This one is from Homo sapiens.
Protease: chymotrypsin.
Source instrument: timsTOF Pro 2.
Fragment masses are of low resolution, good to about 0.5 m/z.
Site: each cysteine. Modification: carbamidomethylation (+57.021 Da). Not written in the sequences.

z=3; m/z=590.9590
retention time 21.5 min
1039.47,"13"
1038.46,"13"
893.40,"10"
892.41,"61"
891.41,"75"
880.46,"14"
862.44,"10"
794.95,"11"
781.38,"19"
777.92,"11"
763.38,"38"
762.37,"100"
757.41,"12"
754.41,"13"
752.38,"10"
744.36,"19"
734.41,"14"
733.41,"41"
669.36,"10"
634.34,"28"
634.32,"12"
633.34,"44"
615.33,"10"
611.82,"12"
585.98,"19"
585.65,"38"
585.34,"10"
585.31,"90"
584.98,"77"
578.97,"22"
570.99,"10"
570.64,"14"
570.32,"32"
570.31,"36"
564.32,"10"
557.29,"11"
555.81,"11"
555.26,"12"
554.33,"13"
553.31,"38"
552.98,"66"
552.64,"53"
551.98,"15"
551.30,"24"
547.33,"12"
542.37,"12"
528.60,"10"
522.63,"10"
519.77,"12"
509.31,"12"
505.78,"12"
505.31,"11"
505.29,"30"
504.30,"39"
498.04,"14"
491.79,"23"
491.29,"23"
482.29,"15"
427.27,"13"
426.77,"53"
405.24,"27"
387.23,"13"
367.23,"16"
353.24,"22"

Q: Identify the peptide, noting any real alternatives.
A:
1. DFRKSVFEEEVRET (prob. 99%)

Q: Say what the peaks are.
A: y3 (405.24), y4 (504.30), y5 (633.34), y6 (762.37), y7 (891.41), y8 (1038.46), y8++ (519.77), y13+++ (552.98), b4 (547.33), b6 (733.41), b6++ (367.23), b7 (880.46), y3-H2O (387.23), y5-H2O (615.33), y6-H2O (744.36), b7-H2O (862.44), parent-H2O+++ (585.31), b6 13C (734.41), y6 13C (763.38)

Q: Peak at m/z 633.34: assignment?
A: Peak m/z 633.34 -> y5: the last 5 residues (EVRET), charge 1+.